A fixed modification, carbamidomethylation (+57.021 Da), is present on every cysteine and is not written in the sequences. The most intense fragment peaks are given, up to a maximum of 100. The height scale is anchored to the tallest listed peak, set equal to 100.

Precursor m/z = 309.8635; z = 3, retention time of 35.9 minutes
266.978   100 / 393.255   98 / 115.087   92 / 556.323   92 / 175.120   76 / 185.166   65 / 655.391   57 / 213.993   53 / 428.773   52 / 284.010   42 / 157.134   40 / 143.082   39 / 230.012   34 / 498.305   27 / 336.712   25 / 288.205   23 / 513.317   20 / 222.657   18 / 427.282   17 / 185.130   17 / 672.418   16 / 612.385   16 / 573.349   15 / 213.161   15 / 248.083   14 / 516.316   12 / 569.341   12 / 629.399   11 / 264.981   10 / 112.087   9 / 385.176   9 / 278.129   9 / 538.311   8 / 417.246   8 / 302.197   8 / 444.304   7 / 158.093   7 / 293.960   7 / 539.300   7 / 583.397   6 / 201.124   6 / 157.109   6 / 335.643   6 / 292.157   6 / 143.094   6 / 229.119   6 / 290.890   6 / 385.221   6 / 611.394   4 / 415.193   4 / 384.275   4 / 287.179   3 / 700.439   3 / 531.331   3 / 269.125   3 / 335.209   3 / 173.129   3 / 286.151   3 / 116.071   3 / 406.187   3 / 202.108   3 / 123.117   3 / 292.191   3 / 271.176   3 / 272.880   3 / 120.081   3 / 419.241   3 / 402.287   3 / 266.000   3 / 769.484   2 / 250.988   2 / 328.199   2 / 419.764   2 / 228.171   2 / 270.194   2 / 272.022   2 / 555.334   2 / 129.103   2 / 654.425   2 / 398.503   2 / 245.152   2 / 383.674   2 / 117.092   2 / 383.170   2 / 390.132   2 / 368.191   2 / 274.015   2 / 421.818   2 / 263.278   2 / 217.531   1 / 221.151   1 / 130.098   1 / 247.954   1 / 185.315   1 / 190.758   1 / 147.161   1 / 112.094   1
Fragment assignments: 112.087 imm R-NH3, 115.087 a(2), 143.082 b(2), 157.109 y(1)-H2O, 157.134 internal AL-CO, 158.093 y(1)-NH3, 175.120 y(1), 185.130 internal AL, 185.166 internal LV-CO, 201.124 internal VE-CO, 213.161 internal LV, 222.657 y(3)++, 228.171 a(3), 229.119 internal VE, 270.194 y(2)-H2O, 271.176 y(2)-NH3, 286.151 internal ER, 287.179 y(4)++, 288.205 y(2), 328.199 y(5)-NH3++, 336.712 y(5)++, 385.221 internal VER, 393.255 y(6)++, 419.764 y(7)-H2O++, 427.282 y(3)-NH3, 428.773 y(7)++, 444.304 y(3), 498.305 internal LVER, 555.334 y(4)-H2O, 556.323 y(4)-NH3, 573.349 y(4), 655.391 y(5)-NH3, 672.418 y(5)
Putative peptide: AALVERLR (prob. 99%)
Mods: none
Theoretical neutral mass: 926.5661 Da
Mass error: +2.7 ppm
Matched intensity: 63%
Bond coverage: 7 of 7
From protein: EPM2A-interacting protein 1 (EPM2AIP1, Q7L775)
Observed mass: 926.569 Da
Residues the ladder does not order: none

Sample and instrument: The sample was prepared from Homo sapiens. Cleaved with trypsin. Ions fragmented via HCD.